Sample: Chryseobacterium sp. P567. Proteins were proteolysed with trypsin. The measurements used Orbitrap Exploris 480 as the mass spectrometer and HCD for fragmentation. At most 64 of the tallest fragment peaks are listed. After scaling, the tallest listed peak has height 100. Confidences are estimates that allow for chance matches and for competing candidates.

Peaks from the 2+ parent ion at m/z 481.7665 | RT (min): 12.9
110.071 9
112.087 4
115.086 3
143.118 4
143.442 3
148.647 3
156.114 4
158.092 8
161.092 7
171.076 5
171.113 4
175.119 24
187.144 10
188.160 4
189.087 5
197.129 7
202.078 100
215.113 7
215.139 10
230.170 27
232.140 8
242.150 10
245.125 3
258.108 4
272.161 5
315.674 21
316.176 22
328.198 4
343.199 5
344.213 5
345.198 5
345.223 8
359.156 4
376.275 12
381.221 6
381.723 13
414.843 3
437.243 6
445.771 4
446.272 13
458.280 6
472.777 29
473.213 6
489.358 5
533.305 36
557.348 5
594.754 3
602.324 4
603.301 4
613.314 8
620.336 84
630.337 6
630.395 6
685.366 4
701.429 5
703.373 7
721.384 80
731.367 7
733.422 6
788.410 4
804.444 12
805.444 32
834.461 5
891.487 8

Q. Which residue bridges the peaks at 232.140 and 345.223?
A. Gap 113.083: leucine or isoleucine (L/I), residue mass 113.084.

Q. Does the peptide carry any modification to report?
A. No, none to report.

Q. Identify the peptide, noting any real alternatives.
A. {"AGLTSSTIGR": "99%"}

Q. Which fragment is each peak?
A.
- 112.087: imm. R-NH3
- 143.118: int. GL-CO
- 158.092: y1-NH3+
- 161.092: int. TS-CO
- 171.076: int. TS-H2O
- 171.113: int. GL
- 175.119: y1+
- 187.144: int. LT-CO
- 189.087: int. TS
- 197.129: int. LT-H2O
- 215.113: y2-NH3+
- 215.139: int. LT
- 232.140: y2+
- 242.150: b3+
- 272.161: int. GLT
- 328.198: y3-NH3+
- 343.199: b4+
- 345.223: y3+
- 437.243: y9-H2O++
- 446.272: y4+
- 533.305: y5+
- 602.324: y6-H2O+
- 620.336: y6+
- 703.373: y7-H2O+
- 721.384: y7+
- 788.410: b9+
- 834.461: y8+
- 891.487: y9+

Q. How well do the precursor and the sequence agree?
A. Calc. m/z 481.7669, error -0.8 ppm.